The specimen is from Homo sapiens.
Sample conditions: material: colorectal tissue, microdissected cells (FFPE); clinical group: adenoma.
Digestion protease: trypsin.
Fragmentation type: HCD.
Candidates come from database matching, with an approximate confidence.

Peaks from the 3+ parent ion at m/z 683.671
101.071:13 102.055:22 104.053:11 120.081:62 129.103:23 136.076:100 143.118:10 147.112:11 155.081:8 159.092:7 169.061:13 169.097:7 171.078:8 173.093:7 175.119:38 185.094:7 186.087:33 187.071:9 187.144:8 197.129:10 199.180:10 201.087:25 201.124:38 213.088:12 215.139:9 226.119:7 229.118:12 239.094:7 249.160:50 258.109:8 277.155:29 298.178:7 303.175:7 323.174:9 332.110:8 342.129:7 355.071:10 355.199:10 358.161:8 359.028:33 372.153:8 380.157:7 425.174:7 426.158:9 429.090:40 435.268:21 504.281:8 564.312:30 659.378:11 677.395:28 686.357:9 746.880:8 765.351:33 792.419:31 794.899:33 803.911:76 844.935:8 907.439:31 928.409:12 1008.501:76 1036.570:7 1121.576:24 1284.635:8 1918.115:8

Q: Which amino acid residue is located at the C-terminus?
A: The residue is arginine (R).

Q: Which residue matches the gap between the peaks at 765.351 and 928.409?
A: The gap is 163.058, which matches tyrosine (Y), residue mass 163.063.

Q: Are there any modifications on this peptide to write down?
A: None.

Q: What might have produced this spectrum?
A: GQGEAPPQYLTDDLEFLR - 0.99

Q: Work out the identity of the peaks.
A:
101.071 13 imm. Q
102.055 22 imm. E
104.053 11 unassigned
120.081 62 imm. F
129.103 23 unassigned
136.076 100 imm. Y
143.118 10 unassigned
147.112 11 unassigned
155.081 8 unassigned
159.092 7 unassigned
169.061 13 b2-NH3
169.097 7 internal-AP
171.078 8 unassigned
173.093 7 internal-EA-CO
175.119 38 y1
185.094 7 unassigned
186.087 33 b2
187.071 9 internal-GE
187.144 8 internal-LT-CO
197.129 10 internal-LT-H2O
199.180 10 unassigned
201.087 25 internal-EA
201.124 38 internal-DL-CO
213.088 12 unassigned
215.139 9 internal-LT
226.119 7 internal-PQ
229.118 12 internal-DL
239.094 7 unassigned
249.160 50 internal-YL-CO
258.109 8 internal-GEA
277.155 29 internal-YL
298.178 7 unassigned
303.175 7 unassigned
323.174 9 unassigned
332.110 8 internal-TDD
342.129 7 unassigned
355.071 10 unassigned
355.199 10 unassigned
358.161 8 internal-DLE
359.028 33 unassigned
372.153 8 b4
380.157 7 unassigned
425.174 7 b5-H2O
426.158 9 b5-NH3
429.090 40 unassigned
435.268 21 y3
504.281 8 unassigned
564.312 30 y4
659.378 11 y5-H2O
677.395 28 y5
686.357 9 unassigned
746.880 8 y12-NH3++
765.351 33 b8
792.419 31 y6
794.899 33 y13-H2O++
803.911 76 y13++
844.935 8 unassigned
907.439 31 y7
928.409 12 b9
1008.501 76 y8
1036.570 7 unassigned
1121.576 24 y9
1284.635 8 y10
1918.115 8 unassigned

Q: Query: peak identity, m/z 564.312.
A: For m/z 564.312, the assignment is y4: the last 4 residues (EFLR), charge 1+.